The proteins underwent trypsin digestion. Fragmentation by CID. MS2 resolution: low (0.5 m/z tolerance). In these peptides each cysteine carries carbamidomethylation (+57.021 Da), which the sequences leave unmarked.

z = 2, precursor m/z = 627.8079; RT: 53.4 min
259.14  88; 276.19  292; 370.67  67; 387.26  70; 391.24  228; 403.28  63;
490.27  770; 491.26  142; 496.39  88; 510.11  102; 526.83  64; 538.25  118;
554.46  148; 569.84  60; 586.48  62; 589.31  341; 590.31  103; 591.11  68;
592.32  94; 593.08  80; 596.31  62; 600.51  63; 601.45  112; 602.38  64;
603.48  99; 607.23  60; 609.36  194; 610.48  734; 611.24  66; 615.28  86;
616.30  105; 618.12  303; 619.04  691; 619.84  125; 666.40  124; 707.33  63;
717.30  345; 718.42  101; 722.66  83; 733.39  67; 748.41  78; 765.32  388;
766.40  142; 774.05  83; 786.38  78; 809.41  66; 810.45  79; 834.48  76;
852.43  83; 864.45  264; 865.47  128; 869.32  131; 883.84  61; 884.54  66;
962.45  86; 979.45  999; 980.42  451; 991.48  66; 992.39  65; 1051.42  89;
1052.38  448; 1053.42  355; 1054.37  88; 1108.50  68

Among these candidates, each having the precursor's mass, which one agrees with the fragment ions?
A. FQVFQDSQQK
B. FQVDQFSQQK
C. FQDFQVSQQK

C fits best.

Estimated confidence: secure
Ion assignments: [(979.45, "y8"), (490.27, "y4"), (619.04, "prec-H2O 2+"), (765.32, "b6"), (717.30, "y6"), (589.31, "y5"), (276.19, "b2"), (864.45, "y7"), (391.24, "b3"), (554.46, "y9 2+"), (766.40, "b6 13C"), (491.26, "y4 13C"), (865.47, "y7 13C"), (666.40, "b5"), (538.25, "b4"), (590.31, "y5 13C"), (718.42, "y6 13C"), (259.14, "b2-NH3"), (962.45, "b8-H2O or y8-NH3"), (852.43, "b7"), (748.41, "b6-NH3"), (834.48, "b7-H2O"), (1108.50, "b9"), (403.28, "y3")]